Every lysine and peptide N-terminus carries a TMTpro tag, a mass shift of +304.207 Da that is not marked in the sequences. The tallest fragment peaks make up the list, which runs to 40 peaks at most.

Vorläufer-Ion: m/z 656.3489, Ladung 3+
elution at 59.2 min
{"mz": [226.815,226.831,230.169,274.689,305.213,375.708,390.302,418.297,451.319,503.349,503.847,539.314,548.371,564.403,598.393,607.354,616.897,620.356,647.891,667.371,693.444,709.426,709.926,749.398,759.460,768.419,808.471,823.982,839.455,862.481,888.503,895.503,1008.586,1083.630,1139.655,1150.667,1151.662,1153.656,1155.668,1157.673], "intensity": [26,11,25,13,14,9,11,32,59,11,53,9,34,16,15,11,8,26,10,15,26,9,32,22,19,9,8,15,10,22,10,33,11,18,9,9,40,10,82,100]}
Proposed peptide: SFQTAQSDAEFK
ID confidence: fairly high
Mods: only the fixed ones
Calculated mass: 1966.0293 Da
Cleavages seen: 6 of 11
Source protein: MCP methyl chemotaxis protein (mcp, Q6MKA4)
Precursor neutral mass: 1966.025 Da
Marked peaks: y1 451.32; b3 667.37; y2 598.39; cleaved tag 305.21; b5 839.46; b4 768.42; b2 539.31; y3-H2O 709.43

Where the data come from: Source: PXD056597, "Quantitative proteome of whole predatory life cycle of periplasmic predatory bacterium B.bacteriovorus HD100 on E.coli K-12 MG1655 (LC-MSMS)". Taxon: Bdellovibrio bacteriovorus HD100. Conditions of this sample: strain: HD100 and K-12 MG1655; material: cell pellet; genotype: wild type; medium: Ca/HEPES buffer. The protein sample was treated with trypsin for digestion. The mass spectrometer used for acquisition was Orbitrap Fusion Lumos.